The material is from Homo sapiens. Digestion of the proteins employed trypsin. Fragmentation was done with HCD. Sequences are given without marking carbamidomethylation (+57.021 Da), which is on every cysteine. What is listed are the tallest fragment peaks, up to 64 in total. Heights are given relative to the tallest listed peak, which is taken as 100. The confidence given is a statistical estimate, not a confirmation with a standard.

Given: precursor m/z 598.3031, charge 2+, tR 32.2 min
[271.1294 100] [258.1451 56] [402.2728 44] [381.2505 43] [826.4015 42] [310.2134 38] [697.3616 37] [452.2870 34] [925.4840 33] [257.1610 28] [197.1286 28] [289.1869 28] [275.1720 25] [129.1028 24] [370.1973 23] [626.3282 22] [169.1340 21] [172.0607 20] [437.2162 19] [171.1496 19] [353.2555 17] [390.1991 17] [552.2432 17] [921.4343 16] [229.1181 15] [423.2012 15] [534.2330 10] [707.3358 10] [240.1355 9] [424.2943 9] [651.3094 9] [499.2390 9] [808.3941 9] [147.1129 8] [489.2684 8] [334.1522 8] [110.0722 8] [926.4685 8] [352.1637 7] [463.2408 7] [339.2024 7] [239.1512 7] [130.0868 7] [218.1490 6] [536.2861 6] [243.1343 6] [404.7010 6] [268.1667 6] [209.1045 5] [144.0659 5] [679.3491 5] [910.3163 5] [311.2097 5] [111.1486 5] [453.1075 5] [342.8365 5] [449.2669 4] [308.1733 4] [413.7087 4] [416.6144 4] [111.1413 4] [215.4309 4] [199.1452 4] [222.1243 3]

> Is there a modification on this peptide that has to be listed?
Yes, specifically acetylation on the N-terminus.

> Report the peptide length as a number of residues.
10 residues long.

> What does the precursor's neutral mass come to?
Applying (m/z − 1.00728) × 2 yields 1194.592 Da.

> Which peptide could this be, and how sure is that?
- [Acetyl]-EVVEAHVDQK - almost certain

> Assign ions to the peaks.
110.0722 [imm. H]; 129.1028 [y1-H2O]; 130.0868 [y1-NH3]; 144.0659 [a1]; 147.1129 [y1]; 171.1496 [internal-VV-CO]; 172.0607 [b1]; 199.1452 [internal-VV]; 209.1045 [internal-AH]; 229.1181 [internal-VE]; 243.1343 [a2]; 257.1610 [y2-H2O]; 258.1451 [y2-NH3]; 271.1294 [b2]; 275.1720 [y2]; 308.1733 [internal-AHV]; 352.1637 [internal-HVD]; 370.1973 [b3]; 390.1991 [y3]; 404.7010 [y7-H2O 2+]; 413.7087 [y7 2+]; 423.2012 [internal-AHVD]; 437.2162 [internal-VEAH]; 463.2408 [y8 2+]; 489.2684 [y4]; 499.2390 [b4]; 626.3282 [y5]; 679.3491 [y6-H2O]; 697.3616 [y6]; 707.3358 [b6]; 808.3941 [y7-H2O]; 826.4015 [y7]; 921.4343 [b8]; 925.4840 [y8]

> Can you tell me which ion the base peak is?
At m/z 271.1294: b2, corresponding to the first 2 residues (EV), charge 1+.